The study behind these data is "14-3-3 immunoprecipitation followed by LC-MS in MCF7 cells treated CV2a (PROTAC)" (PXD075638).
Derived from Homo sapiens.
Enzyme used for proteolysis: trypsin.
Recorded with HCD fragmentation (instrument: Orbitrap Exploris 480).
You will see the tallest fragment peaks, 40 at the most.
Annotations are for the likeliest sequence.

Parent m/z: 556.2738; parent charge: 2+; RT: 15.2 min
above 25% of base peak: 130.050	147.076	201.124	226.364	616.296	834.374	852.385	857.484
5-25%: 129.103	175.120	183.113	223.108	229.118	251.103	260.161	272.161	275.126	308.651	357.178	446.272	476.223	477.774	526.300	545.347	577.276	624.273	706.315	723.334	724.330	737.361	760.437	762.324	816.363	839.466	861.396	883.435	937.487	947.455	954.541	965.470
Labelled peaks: 147.076 -> y1 | 260.161 -> y2 | 883.435 -> y8 | 229.118 -> b2 | 357.178 -> b4 | 724.330 -> b7 | 852.385 -> b8 | 965.470 -> b9 | 130.050 -> y1-17 | 737.361 -> y6-18 | 476.223 -> b5-18 | 577.276 -> b6-18 | 706.315 -> b7-18 | 834.374 -> b8-18 | 947.455 -> b9-18 | 201.124 -> a2 | 272.161 -> a3
Interpretation: EVAGHTEQLQ
ID confidence: confident
Modified residues: none | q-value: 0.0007 | Measured neutral mass: 1110.533 Da | Termini: one end was not made by the enzyme